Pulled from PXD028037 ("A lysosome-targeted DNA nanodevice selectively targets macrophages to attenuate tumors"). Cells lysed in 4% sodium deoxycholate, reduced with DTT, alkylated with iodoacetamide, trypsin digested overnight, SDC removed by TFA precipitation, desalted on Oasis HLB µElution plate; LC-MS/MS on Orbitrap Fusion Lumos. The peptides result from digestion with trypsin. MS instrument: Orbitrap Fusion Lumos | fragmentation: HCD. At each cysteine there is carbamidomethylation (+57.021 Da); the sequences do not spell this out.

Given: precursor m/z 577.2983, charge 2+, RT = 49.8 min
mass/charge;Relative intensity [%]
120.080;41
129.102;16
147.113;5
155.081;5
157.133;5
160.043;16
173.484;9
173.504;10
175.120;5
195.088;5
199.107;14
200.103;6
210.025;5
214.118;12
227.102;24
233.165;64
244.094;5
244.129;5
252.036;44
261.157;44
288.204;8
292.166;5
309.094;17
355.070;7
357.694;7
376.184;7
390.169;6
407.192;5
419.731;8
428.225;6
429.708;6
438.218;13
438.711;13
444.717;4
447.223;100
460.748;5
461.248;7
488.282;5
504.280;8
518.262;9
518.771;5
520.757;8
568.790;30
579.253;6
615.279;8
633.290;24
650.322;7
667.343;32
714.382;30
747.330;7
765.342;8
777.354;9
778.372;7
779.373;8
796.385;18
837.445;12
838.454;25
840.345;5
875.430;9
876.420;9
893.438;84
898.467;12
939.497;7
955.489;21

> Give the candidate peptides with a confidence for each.
1) LFPEYKDNK (very high)

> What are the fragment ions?
147.113: y1 +K
376.184: y3 +DN
504.280: y4 +K
667.343: y5 +Y
796.385: y6 +E
520.757: y8++ +FP
261.157: b2 +LF
650.322: b5 +PEY
893.438: b7 +KD
447.223: b7++
129.102: y1-H2O
244.129: y2-NH3
778.372: y6-H2O
875.430: b7-H2O
876.420: b7-NH3
438.218: b7-H2O++
438.711: b7-NH3++
233.165: a2
568.790: precursor-NH3++
199.107: internal-PE-CO
227.102: internal-PE
292.166: internal-YK
390.169: internal-PEY
407.192: internal-YKD
518.262: internal-PEYK
633.290: internal-PEYKD
747.330: internal-PEYKDN
120.080: imm F

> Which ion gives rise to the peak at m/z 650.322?
The peak at m/z 650.322 comes from b5, that is, the first 5 residues (LFPEY), charge 1+.

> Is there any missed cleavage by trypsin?
Missed cleavage count: 1; located after K6.

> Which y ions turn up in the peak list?
y1, y3, y4, y5, y6 and y8.

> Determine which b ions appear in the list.
b2, b5 and b7.